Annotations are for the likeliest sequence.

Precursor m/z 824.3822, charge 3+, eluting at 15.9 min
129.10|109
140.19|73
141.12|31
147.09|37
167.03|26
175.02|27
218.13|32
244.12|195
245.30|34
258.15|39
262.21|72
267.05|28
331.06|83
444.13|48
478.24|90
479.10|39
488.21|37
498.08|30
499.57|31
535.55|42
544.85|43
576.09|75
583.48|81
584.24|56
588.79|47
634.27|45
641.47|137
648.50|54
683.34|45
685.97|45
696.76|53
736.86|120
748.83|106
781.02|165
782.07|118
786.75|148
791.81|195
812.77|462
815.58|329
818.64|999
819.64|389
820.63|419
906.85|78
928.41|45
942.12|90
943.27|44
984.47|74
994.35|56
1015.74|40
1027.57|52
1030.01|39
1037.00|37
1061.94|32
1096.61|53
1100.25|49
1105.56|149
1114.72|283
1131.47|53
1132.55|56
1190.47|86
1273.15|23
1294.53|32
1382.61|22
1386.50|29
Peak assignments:
m/z 147.09: y1 +K
m/z 244.12: y2 +P
m/z 331.06: y3 +S
m/z 1190.47: y12
m/z 258.15: b2 +TR
m/z 444.13: b3 +W
m/z 994.35: b8
m/z 583.48: b10 2+ +GD
m/z 641.47: b11 2+ +D
m/z 942.12: b17 2+
m/z 1027.57: b19 2+ +NG
m/z 1114.72: b21 2+ +SS
m/z 129.10: y1-H2O
m/z 1105.56: b21-H2O 2+
m/z 818.64: p-H2O 3+
Suggested sequence: TRWLHSGRGDDASEEGQNGSSPK (high)
PTMs: none
Monoisotopic mass: 2470.1221 Da
Backbone bonds with an ion: 10 of 22
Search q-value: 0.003

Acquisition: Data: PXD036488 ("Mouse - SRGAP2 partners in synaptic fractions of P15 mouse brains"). This one is from Mus musculus. Conditions of this sample: strain: Swiss; material: brain synaptic membrane fraction; time: postnatal day 15; extract: co-immunoprecipitation, on-bead tryptic digest. Protease for the digest: trypsin. Acquisition: HCD on Orbitrap Fusion. Fragment m/z values are accurate only to about 0.5.